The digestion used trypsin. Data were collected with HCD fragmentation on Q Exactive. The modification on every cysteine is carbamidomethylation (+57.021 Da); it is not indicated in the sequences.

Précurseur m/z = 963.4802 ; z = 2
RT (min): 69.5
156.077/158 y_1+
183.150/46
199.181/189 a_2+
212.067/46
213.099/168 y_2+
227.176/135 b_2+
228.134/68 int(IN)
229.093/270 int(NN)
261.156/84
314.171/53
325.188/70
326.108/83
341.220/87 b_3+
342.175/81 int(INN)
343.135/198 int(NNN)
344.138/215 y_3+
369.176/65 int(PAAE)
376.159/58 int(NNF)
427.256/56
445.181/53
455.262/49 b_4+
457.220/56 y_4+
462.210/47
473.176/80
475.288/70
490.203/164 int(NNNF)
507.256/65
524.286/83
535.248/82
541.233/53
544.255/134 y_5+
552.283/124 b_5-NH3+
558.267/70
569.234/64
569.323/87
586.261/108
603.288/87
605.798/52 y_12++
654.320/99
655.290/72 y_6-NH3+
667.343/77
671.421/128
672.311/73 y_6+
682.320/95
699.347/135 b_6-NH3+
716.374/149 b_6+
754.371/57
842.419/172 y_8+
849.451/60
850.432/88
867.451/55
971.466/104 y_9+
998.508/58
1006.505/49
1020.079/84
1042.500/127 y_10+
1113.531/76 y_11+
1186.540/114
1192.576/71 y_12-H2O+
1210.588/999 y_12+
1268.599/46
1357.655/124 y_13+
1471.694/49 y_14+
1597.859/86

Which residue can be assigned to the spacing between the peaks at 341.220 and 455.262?
The two peaks differ by 114.042; this matches asparagine (N), residue mass 114.043.

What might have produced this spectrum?
LINNNFPAAEGLQSIMGH
P(correct): 99%

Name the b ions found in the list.
b2, b3, b4 and b6.

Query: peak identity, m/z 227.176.
Assignment for m/z 227.176: b_2+, i.e. the first 2 residues (LI), charge 1+.